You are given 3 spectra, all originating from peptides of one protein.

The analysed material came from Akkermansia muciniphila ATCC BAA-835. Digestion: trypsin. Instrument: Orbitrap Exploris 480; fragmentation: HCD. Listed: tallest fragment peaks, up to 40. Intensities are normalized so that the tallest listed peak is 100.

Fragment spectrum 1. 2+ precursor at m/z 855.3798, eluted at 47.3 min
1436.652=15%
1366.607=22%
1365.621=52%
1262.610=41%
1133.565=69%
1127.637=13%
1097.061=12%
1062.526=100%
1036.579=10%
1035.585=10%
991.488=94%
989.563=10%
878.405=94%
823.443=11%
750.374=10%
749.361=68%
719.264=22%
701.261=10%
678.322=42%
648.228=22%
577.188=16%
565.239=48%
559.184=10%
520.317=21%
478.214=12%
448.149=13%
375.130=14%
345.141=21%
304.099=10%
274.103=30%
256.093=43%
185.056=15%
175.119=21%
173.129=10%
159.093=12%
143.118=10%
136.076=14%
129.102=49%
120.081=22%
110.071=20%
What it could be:
* DSAACEAALEALSECAR	0.99
Fragment ions:
- y1+, 175.12
- b2-H2O+, 185.06
- b3-H2O+, 256.09
- b3+, 274.10
- int. ACE, 304.10
- b4+, 345.14
- b5+, 448.15
- y4+, 478.21
- b6-H2O+, 559.18
- y5+, 565.24
- b6+, 577.19
- b7+, 648.23
- y6+, 678.32
- b8-H2O+, 701.26
- b8+, 719.26
- y7+, 749.36
- y8+, 878.41
- y9+, 991.49
- y10+, 1062.53
- y11+, 1133.57
- y12+, 1262.61
- y13+, 1365.62
- y14+, 1436.65

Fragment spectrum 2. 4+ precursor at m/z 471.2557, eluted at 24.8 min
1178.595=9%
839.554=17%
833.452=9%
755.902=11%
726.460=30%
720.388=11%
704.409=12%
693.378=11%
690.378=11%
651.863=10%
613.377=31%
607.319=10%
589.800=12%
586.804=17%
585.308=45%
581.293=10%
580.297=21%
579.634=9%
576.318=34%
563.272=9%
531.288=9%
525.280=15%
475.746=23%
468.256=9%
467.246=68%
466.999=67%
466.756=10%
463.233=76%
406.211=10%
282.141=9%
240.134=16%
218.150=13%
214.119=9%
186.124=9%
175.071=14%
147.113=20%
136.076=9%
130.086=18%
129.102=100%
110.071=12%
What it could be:
* KGWAHLQEVEKLGGMAK	0.99
Fragment ions:
- immonium H, 110.07
- y1-H2O+, 129.10
- y1-NH3+, 130.09
- y1+, 147.11
- b2+, 186.12
- y2+, 218.15
- b5-NH3++, 282.14
- y4+, 406.21
- y5+, 463.23
- parent-NH3++++, 467.00
- parent-NH3++++ 13C, 467.25
- b8++, 475.75
- b9++, 525.28
- y10++, 531.29
- b5-NH3+, 563.27
- y6+, 576.32
- b5+, 580.30
- b10-NH3++, 581.29
- y16+++, 585.31
- y11-NH3++, 586.80
- b10++, 589.80
- y12++, 651.86
- b6+, 693.38
- y7+, 704.41
- y13++, 720.39
- y14++, 755.90
- y8+, 833.45
- b10+, 1178.60

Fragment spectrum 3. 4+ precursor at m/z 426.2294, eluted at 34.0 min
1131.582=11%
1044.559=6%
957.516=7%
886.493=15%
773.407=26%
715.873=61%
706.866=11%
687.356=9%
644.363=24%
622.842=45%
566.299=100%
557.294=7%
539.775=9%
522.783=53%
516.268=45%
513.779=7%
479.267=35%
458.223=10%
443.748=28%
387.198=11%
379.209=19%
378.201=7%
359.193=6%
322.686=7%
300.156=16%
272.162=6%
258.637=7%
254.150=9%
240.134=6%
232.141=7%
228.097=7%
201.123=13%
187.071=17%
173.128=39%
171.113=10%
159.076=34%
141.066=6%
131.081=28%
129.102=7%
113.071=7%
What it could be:
* ASLGEISSALEKHFGR	0.99
Fragment ions:
- a2+, 131.08
- b2-H2O+, 141.07
- b2+, 159.08
- int. LG, 171.11
- int. SL-CO, 173.13
- int. GE, 187.07
- int. SL, 201.12
- y2+, 232.14
- b3-H2O+, 254.15
- y4++, 258.64
- b3+, 272.16
- int. LGE, 300.16
- y5++, 322.69
- int. ISSA, 359.19
- y6-H2O++, 378.20
- y3+, 379.21
- y7++, 443.75
- b5+, 458.22
- y8++, 479.27
- y9-H2O++, 513.78
- y4+, 516.27
- y9++, 522.78
- y10-H2O++, 557.29
- y10++, 566.30
- y11++, 622.84
- y5+, 644.36
- y12++, 687.36
- y13-H2O++, 706.87
- y13++, 715.87
- y6+, 773.41
- y7+, 886.49
- y9+, 1044.56
- y10+, 1131.58

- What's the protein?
  methylmalonyl-CoA mutase (Amuc_1983, B2UNS8).

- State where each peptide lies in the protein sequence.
  KGWAHLQEVEKLGGMAK (410-426), DSAACEAALEALSECAR (495-511), ASLGEISSALEKHFGR (529-544).

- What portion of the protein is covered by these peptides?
  7%, that is 50 of 714 residues.